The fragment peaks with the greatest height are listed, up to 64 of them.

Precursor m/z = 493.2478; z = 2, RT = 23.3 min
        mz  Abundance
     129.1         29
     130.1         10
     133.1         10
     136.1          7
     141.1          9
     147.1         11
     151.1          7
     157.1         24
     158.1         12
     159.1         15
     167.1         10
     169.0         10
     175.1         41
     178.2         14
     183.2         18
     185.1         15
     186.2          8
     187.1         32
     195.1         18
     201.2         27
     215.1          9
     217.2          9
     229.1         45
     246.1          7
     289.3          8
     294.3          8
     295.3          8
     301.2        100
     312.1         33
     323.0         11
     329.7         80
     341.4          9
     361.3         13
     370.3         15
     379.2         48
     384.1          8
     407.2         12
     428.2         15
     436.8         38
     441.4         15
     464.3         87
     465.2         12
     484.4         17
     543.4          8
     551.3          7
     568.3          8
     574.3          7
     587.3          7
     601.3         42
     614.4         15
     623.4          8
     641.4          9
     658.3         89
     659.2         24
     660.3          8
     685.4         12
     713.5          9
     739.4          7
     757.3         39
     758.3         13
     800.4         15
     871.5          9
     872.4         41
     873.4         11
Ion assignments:
175.1 → y1 +R
407.2 → y3 +TM
464.3 → y4 +G
601.3 → y5 +H
301.2 → y5++
658.3 → y6 +G
329.7 → y6++
757.3 → y7 +V
379.2 → y7++
872.4 → y8 +D
436.8 → y8++
229.1 → b2 +LD
157.1 → y1-H2O
739.4 → y7-H2O
201.2 → a2
551.3 → a6
484.4 → p-H2O++
465.2 → y4 isotope
659.2 → y6 isotope
758.3 → y7 isotope
873.4 → y8 isotope
Candidate: LDVGHGTMR
ID confidence: near certain, 99%
PTMs: none; Monoisotopic mass: 984.4811 Da; Mass error: -0.1 ppm; Explained intensity: 61%; Bonds covered: 7 of 8; Organism: Mycolicibacterium smegmatis; Neutral mass: 984.481 Da; Order not fixed by the main ion series: T7-M8

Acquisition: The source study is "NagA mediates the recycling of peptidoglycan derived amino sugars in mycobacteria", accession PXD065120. The sample was sourced from Mycolicibacterium smegmatis. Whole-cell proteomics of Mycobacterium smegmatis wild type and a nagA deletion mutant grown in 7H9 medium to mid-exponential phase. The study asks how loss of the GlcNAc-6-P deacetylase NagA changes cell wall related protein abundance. Conditions of this sample: material: whole cells; medium: Middlebrook 7H9; time: mid-exponential phase (OD600 0.8); genotype: nagA deletion mutant. Enzyme used for proteolysis: trypsin. Data were collected on Orbitrap Fusion. Expect fragment mass errors of up to 0.5 m/z.